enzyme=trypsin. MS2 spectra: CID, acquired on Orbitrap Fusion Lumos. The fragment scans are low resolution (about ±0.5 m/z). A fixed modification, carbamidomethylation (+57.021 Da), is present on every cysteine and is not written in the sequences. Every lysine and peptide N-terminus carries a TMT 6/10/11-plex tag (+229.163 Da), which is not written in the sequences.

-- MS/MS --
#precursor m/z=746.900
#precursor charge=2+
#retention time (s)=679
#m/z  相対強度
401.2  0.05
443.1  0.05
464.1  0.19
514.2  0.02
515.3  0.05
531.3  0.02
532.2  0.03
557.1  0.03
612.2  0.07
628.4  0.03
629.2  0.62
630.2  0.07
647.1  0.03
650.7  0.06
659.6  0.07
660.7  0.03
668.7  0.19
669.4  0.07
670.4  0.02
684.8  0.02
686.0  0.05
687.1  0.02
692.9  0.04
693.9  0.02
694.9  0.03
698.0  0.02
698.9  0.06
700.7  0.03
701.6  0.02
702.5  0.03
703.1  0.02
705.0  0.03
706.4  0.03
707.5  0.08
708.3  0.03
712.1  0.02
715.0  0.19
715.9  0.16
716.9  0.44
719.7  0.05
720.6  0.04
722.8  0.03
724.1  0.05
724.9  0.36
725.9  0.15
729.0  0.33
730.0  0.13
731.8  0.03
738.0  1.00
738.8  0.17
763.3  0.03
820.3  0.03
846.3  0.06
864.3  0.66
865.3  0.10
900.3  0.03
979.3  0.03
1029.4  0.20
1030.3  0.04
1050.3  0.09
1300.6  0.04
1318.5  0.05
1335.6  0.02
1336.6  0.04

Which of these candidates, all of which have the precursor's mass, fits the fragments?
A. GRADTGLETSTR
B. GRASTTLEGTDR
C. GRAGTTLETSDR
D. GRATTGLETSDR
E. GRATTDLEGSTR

GRADTGLETSTR, candidate A.

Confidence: 99%
What each peak is:
b2	443.1
y4	464.1
b3	514.2
b4-NH3	612.2
b4	629.2
b4 M+1	630.2
precursor-H2O++	738.0
y7	763.3
y8-H2O	846.3
y8	864.3
y8 M+1	865.3
y9	979.3
b8	1029.4
b8 M+1	1030.3
y10	1050.3
b11-H2O	1300.6
b11	1318.5